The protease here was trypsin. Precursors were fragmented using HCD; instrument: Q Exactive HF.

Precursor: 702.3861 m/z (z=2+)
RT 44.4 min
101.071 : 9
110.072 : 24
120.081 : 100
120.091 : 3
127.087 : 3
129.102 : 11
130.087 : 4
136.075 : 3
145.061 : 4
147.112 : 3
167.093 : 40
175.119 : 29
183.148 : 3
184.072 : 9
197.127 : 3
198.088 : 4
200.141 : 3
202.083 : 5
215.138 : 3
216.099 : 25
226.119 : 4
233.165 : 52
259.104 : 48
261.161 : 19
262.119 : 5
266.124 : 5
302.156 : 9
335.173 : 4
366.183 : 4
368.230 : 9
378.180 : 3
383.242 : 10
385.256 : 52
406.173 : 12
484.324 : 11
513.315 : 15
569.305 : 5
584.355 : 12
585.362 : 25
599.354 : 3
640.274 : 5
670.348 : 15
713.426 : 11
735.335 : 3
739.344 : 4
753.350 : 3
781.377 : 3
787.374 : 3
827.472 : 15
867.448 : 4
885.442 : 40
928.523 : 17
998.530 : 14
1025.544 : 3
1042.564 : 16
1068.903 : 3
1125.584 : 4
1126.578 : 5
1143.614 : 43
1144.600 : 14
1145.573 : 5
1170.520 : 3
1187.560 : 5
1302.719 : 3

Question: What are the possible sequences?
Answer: FITNTNQTVPLR
Confidence in the match: confident

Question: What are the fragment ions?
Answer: 101.071: immonium Q | 120.081: immonium F | 175.119: y1 | 197.127: int(VP) | 198.088: int(TN-H2O) | 215.138: int(IT) | 216.099: int(TN) | 233.165: a2 | 261.161: b2 | 368.230: y3-NH3 | 385.256: y3 | 484.324: y4 | 713.426: y6 | 827.472: y7 | 928.523: y8 | 1025.544: y9-NH3 | 1042.564: y9 | 1126.578: y10-NH3 | 1143.614: y10

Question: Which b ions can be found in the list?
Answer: b2.

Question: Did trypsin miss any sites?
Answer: No.